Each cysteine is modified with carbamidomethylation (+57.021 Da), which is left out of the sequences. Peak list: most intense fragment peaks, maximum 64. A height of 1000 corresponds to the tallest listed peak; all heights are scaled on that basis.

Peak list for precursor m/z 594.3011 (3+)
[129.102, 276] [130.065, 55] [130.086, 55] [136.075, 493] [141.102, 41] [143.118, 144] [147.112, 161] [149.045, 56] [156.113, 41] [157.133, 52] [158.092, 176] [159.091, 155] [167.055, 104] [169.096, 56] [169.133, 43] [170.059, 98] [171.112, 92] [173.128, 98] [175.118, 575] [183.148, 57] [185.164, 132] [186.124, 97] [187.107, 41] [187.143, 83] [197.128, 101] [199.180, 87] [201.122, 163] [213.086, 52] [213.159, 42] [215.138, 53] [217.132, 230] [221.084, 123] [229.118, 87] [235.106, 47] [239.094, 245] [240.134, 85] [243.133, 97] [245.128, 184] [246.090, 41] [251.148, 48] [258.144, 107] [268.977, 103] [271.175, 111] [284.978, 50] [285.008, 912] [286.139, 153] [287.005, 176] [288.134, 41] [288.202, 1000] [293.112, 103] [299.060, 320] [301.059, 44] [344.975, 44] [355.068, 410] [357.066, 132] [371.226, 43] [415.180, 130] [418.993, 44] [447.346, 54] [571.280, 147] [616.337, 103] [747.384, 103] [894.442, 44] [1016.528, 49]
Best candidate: IN[+0.9840]GIEYVPFMNVDLR (99%)
PTMs: deamidation on N2
Elemental formula: C81H125N19O24S
Protein match: Calpain-7 (CAPN7, Q9Y6W3)
Protein positions: 218-232
Protein's organism: Homo sapiens
Measured neutral mass: 1779.881 Da
Ion assignments:
- 136.08: imm. Y
- 158.09: y1-17
- 175.12: y1
- 201.12: a2
- 229.12: b2
- 258.14: a3
- 271.18: y2-17
- 286.14: b3
- 288.20: y2
- 415.18: int(N[+0.9840]GIE)
- 616.34: y5
- 747.38: y6
- 894.44: y7

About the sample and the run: The sample is from Homo sapiens. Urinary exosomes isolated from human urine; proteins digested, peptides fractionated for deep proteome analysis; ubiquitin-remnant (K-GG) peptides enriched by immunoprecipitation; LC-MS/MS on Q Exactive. Experimental condition: material: urinary exosomes. The digesting enzyme was trypsin. Note that fragmentation was by HCD.